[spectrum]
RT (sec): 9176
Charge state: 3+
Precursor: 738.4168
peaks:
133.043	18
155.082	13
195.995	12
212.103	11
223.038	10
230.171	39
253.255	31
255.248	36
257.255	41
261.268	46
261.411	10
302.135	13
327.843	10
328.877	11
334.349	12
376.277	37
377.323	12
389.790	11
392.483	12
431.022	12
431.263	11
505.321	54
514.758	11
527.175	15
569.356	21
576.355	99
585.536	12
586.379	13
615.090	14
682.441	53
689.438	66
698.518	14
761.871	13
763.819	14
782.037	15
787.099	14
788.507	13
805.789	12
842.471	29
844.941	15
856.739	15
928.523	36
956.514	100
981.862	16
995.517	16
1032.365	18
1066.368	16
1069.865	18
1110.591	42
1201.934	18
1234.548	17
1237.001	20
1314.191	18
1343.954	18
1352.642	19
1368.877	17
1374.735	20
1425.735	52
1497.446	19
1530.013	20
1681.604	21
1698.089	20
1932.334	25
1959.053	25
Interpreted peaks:
  376.277 y1 +K[+229.1629]
  505.321 y2 +E
  576.355 y3 +A
  689.438 y4 +I
  788.507 y5 +V
  569.356 b4
  682.441 b5 +L
  842.471 b6 +C[+57.0215]
  956.514 b7 +N
  1110.591 b9 +PG
  1425.735 b12 +LSD
  928.523 a7
  302.135 int(SDV)
  133.043 imm. C(cam)
  230.171 cleaved tag
Assignment: RWLLLC[+57.0215]NPGLSDVIAEK[+229.1629] (99%)
Mods: carbamidomethylation on C6 and a TMT 6/10/11-plex tag on K17
Chemical formula: C97[13C]4H166N25[15N]O27S
Calculated monoisotopic mass: 2212.2241 Da
Precursor error: +2.0 ppm
Explained intensity: 44%
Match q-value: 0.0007
Taxon: Mytilus galloprovincialis
Measured neutral mass: 2212.229 Da
Order taken from the database: R1-L4, P8-G9, L10-D12

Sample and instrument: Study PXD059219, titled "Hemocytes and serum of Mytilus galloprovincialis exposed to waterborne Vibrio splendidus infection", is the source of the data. Organism: Mytilus galloprovincialis. Sample conditions: run type: fraction series; material: hemocytes; tmt mix: 5 control and 5 Vibrio splendidus infected pools; fraction: high pH fraction 7. Enzyme: trypsin. Spectrometer: LTQ Orbitrap Elite.